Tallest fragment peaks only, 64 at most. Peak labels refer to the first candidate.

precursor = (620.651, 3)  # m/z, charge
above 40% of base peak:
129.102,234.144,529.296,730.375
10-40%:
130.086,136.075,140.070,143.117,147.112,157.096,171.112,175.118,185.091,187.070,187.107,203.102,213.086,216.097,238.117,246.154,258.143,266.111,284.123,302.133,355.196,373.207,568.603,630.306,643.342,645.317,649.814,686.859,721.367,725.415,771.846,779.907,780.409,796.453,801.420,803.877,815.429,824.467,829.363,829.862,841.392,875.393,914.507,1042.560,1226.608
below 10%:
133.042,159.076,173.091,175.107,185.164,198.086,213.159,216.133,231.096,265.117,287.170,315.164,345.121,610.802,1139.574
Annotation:
m/z 730.375: y14^2
m/z 129.102: y1-H2O
m/z 234.144: y2
m/z 686.859: y13^2
m/z 147.112: y1
m/z 213.086: b2-H2O
m/z 130.086: y1-NH3
m/z 284.123: b3-H2O
m/z 302.133: b3
m/z 643.342: y12^2
m/z 815.429: y16^2
m/z 1042.560: y9
m/z 143.117: int. AV-CO
m/z 187.107: int. VS
m/z 645.317: y6
m/z 780.409: y15^2 M+1
m/z 171.112: int. AV
m/z 801.420: y7
m/z 914.507: y8
m/z 203.102: a2
m/z 779.907: y15^2
m/z 258.143: int. AVS
m/z 721.367: y14-H2O^2
m/z 231.096: b2
m/z 216.133: y2-H2O
m/z 173.091: int. TA
Leading candidate: ETAVSSGSVQIRPAQDSK (confidence 99%)
Formula: C76H130N24O30 | Calculated mass: 1858.9385 Da | Matched intensity: 55% | Cleavages seen: 11 of 17 | Protein match: C2 NT-type domain-containing protein (LOC115594667, A0A671VKF8) | Taxon: Sparus aurata
Likely also present: ASGVQAPVPPSTK (2+), giving b2 159.076, b3 216.097, b4 315.164, y5 529.296, y7 725.415, y8 796.453

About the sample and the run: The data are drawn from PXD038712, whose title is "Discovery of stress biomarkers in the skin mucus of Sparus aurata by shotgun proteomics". The analysed material came from Sparus aurata. Protein digestion was performed with trypsin. Instrument | Q Exactive.